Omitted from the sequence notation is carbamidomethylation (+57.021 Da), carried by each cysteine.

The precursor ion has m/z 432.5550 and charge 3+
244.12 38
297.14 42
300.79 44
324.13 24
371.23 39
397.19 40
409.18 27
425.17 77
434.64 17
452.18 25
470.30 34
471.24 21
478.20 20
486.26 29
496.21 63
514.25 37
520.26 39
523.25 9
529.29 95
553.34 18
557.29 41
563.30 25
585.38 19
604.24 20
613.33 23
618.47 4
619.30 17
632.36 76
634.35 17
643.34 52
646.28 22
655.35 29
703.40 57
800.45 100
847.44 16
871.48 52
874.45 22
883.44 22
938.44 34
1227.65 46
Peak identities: y7 800.45; b4 425.17; y5 632.36; b5 496.21; y6 703.40; y8 871.48; b6++ 297.14; y4-NH3++ 244.12; y4-H2O 486.26; b3 324.13; b7-H2O 646.28; b9-NH3 874.45; b5-H2O 478.20
Rank 1: HADTAPAKVEEK (confidence 90%)
Modified residues: none | Chemical formula: C55H90N16O20 | Monoisotopic mass: 1294.6517 Da | Explained intensity: 44% | Observed mass: 1294.643 Da | Residues whose order the peaks leave open: H1-D3, K8-K12

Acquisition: Digested with trypsin. Source instrument: timsTOF Pro.